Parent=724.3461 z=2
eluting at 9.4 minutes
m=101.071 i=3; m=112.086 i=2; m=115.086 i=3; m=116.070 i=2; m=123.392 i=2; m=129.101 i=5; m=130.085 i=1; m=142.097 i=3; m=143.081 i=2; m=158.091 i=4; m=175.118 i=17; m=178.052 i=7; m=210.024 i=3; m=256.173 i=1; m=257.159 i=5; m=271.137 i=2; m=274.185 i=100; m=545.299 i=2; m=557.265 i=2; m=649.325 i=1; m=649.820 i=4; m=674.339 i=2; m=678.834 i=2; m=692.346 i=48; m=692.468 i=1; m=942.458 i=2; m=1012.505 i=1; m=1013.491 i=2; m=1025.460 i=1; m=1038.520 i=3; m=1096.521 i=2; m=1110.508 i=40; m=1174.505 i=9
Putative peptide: AAQM[+15.9949]AEREGVDVR [99%]
Modified residues: oxidation on M4 | Theoretical neutral mass: 1446.6885 Da | Cleavages seen: 6 of 12 | From protein: Translation initiation factor IF-2 (infB, Q8CJQ8) | Position in protein: 898-910 | Species: Streptomyces coelicolor | Measured neutral mass: 1446.678 Da | Order not shown by the fragments: M4-R7, G9-D11
Ions assigned: imm. Q = 101.071, imm. R-NH3 = 112.086, a(2) = 115.086, b(2) = 143.081, y(1)-NH3 = 158.091, y(1) = 175.118, y(2)-H2O = 256.173, y(2)-NH3 = 257.159, b(3) = 271.137, y(2) = 274.185, y(5) = 545.299, y(6) = 674.339, parent-CH4SO^2 = 692.346, y(8)-NH3 = 942.458, y(9)-H2O = 1012.505, y(9)-NH3 = 1013.491, b(11)-CH4SO = 1110.508, b(11) = 1174.505

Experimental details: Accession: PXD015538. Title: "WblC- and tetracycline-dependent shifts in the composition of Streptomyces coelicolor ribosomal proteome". The sample is from Streptomyces coelicolor A3(2). The protease used was trypsin. Acquired on Q Exactive with HCD.